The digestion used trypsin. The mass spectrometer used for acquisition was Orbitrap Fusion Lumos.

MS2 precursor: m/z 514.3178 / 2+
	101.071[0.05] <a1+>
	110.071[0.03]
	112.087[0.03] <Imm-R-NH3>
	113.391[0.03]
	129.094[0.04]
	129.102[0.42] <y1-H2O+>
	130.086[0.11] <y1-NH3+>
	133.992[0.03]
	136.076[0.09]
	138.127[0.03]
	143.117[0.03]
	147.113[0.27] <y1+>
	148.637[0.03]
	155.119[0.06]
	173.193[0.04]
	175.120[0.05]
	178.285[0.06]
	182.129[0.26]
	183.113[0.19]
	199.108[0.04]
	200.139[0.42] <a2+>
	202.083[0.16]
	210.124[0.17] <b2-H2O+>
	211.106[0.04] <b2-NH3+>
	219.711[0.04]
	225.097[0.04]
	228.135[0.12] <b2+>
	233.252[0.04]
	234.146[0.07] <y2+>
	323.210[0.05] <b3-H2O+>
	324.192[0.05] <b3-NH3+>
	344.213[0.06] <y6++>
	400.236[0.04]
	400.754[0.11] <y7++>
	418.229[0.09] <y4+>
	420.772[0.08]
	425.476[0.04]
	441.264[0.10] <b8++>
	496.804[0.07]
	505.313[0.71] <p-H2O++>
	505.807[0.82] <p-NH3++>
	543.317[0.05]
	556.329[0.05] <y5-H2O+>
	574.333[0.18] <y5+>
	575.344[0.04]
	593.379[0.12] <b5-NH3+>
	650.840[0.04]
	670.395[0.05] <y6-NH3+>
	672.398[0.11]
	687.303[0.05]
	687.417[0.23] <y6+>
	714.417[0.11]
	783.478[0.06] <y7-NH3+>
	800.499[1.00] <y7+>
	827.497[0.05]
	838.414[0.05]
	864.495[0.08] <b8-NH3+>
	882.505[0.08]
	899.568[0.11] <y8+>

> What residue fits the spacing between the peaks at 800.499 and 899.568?
Here the gap is 99.069, a match for valine (V) with its residue mass of 99.068.

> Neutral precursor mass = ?
Taking the proton mass 1.00728 off the m/z and then multiplying by 2 gives 1026.621 Da.

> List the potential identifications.
- QVLLRPSSK (confident, 99%)

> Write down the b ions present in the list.
b2 and b8.

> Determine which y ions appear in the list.
y1, y2, y4, y5, y6, y7 and y8.